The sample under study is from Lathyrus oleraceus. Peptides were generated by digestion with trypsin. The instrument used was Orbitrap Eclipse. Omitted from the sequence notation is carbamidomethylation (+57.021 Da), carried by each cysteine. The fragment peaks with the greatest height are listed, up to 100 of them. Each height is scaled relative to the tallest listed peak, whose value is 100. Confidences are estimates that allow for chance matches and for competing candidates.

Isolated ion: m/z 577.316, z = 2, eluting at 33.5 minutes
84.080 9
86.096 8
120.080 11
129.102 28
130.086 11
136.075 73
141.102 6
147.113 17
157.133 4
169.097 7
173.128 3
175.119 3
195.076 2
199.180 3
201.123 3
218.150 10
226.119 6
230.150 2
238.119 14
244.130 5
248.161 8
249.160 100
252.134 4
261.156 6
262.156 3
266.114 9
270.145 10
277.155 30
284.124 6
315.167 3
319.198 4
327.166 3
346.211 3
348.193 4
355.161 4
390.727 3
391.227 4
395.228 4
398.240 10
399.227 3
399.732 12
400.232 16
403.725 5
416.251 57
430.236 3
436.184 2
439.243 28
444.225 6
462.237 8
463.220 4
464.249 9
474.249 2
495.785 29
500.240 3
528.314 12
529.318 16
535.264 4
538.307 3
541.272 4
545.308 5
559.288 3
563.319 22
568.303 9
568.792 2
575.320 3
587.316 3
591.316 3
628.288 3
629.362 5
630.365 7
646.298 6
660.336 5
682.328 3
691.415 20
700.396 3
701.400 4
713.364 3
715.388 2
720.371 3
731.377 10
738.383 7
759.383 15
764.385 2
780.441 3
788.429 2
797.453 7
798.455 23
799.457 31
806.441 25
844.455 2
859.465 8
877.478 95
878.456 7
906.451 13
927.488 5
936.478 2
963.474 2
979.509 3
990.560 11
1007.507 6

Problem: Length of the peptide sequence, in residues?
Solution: The peptide is 10 residues long.

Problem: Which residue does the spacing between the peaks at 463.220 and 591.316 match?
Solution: They sit 128.096 apart, and that matches lysine (K) (residue mass 128.095).

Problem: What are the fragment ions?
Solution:
84.080 immonium K-17
86.096 immonium L/I
120.080 immonium F
129.102 y1-18
130.086 y1-17
136.075 immonium Y
147.113 y1
201.123 y2-17
218.150 y2
244.130 DK internal
249.160 a2
252.134 PTA-18 internal
270.145 PTA internal
277.155 b2
315.167 ADK internal
319.198 y3
346.211 y6(2+)
348.193 b3
398.240 y4-18
399.227 y4-17
403.725 y7(2+)
416.251 y4
430.236 y8-18(2+)
439.243 y8(2+)
462.237 ADKF internal
463.220 b4
495.785 y9(2+)
545.308 y5-18
563.319 y5
591.316 b5
691.415 y6
720.371 b6-18
738.383 b6
788.429 y7-18
806.441 y7
859.465 y8-18
877.478 y8
936.478 b8
990.560 y9

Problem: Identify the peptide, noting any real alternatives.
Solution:
1) YLADKFPTAK: secure

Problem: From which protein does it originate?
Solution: Methyltransferase domain-containing protein (KIW84_073689, A0A9D4VQQ2, Pisum sativum), residues 215 to 224.

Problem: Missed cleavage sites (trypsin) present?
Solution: The sequence shows 1: after K5.

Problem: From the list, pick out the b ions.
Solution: b2, b3, b4, b5, b6 and b8.